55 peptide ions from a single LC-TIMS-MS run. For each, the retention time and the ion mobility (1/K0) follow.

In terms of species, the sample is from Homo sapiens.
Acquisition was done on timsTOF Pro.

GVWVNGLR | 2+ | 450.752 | 45.2 min | 0.807
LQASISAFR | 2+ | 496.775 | 45.8 min | 0.840
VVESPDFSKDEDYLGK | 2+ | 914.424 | 50.6 min | 1.147
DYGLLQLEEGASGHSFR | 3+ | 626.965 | 68.2 min | 0.919
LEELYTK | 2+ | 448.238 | 31.0 min | 0.824
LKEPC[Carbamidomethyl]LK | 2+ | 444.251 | 21.9 min | 0.802
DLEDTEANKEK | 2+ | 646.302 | 16.9 min | 0.931
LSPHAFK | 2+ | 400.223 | 18.0 min | 0.770
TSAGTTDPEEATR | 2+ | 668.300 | 20.2 min | 0.928
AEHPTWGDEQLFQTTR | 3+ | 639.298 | 53.8 min | 0.843
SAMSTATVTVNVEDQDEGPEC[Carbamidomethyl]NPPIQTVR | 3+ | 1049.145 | 62.5 min | 1.159
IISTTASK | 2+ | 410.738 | 13.3 min | 0.763
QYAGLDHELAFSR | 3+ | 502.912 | 49.9 min | 0.856
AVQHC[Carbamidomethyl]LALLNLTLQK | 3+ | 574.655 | 67.2 min | 0.857
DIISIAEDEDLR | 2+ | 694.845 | 70.7 min | 0.991
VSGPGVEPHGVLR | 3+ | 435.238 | 33.4 min | 0.802
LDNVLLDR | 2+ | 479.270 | 47.5 min | 0.831
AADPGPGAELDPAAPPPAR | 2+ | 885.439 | 46.2 min | 1.114
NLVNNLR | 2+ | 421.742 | 31.5 min | 0.807
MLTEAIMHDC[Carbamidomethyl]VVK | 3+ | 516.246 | 52.2 min | 0.822
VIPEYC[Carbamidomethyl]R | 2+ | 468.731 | 29.0 min | 0.813
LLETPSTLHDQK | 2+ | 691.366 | 32.6 min | 1.003
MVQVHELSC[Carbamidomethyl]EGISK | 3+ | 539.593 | 39.8 min | 0.784
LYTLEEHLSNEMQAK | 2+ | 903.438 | 51.1 min | 1.137
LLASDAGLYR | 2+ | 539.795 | 44.8 min | 0.868
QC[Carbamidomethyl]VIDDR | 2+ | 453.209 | 21.2 min | 0.799
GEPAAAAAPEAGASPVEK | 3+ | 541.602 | 34.3 min | 0.878
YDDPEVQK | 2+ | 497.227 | 21.6 min | 0.875
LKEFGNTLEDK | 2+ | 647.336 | 32.3 min | 0.972
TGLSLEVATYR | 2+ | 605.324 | 55.7 min | 0.942
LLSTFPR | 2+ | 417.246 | 42.4 min | 0.782
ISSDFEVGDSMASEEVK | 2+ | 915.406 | 56.6 min | 1.102
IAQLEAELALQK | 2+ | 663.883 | 58.7 min | 0.981
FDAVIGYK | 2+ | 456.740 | 45.4 min | 0.798
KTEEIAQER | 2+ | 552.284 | 3.8 min | 0.885
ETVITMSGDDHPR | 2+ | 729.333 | 31.8 min | 1.022
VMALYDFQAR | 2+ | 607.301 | 59.9 min | 0.930
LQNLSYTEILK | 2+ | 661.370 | 62.4 min | 0.980
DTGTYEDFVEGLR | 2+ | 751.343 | 70.8 min | 1.012
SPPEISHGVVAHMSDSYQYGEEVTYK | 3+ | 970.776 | 54.6 min | 1.025
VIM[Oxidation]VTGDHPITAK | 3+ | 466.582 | 33.3 min | 0.818
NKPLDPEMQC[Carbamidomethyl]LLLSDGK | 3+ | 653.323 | 62.2 min | 0.857
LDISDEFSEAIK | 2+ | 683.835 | 70.9 min | 0.980
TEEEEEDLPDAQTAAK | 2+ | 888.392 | 36.1 min | 1.083
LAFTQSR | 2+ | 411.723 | 26.6 min | 0.778
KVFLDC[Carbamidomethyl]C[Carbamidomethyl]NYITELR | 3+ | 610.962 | 62.2 min | 0.865
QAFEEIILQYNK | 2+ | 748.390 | 70.3 min | 1.027
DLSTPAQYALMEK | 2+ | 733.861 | 61.9 min | 1.009
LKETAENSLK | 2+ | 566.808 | 16.9 min | 0.903
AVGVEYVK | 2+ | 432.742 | 31.0 min | 0.800
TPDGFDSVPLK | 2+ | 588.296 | 51.1 min | 0.894
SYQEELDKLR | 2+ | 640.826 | 41.0 min | 0.972
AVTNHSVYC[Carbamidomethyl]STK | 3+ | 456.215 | 15.6 min | 0.783
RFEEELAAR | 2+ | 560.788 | 28.5 min | 0.897
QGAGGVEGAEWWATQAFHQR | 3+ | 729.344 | 68.7 min | 1.002